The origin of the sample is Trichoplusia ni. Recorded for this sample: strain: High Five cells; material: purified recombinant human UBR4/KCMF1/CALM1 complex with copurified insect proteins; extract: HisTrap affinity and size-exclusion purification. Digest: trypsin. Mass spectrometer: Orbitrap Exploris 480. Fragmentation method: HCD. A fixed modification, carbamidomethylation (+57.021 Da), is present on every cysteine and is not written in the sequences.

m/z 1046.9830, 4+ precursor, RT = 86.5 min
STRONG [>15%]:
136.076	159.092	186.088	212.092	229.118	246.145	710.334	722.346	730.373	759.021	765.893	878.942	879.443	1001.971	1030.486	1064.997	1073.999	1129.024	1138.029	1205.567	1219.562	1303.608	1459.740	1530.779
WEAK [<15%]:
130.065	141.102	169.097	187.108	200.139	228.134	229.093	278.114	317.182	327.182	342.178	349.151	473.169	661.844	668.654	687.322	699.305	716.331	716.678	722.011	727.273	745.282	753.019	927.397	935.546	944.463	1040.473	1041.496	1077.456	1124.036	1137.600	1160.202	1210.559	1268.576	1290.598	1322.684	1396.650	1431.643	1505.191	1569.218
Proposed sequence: IGGTSHRLLSDNAHAPEMDGSQYPAWSEQNNLNNYANL, 90%
Chemical formula: C178H266N54O62S | Theoretical neutral mass: 4183.9042 Da | Error: -0.3 ppm | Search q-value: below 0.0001 | Precursor neutral mass: 4183.903 Da
Fragment ions:
246.145: y2
317.182: y3
228.134: b3
935.546: b9
1137.600: b11
1322.684: b13
661.844: b13++
1459.740: b14
730.373: b14++
1530.779: b15
765.893: b15++
878.942: b17++
944.463: b18++
1001.971: b19++
1030.486: b20++
687.322: b20+++
1073.999: b21++
716.331: b21+++
1138.029: b22++
759.021: b22+++
1219.562: b23++
1303.608: b25++
1396.650: b26++
229.118: y2-NH3
1064.997: b21-H2O++
1129.024: b22-H2O++
1210.559: b23-H2O++
1431.643: b27-NH3++
200.139: a3
141.102: int(AP-CO)
169.097: int(AP)
186.088: int(NA)
229.093: int(NN)
278.114: int(NY)
342.178: int(NNL)
349.151: int(NYA)
473.169: int(PEMD)
699.305: int(PAWSEQ)
136.076: Imm-Y
159.092: Imm-W
879.443: b17++ 13C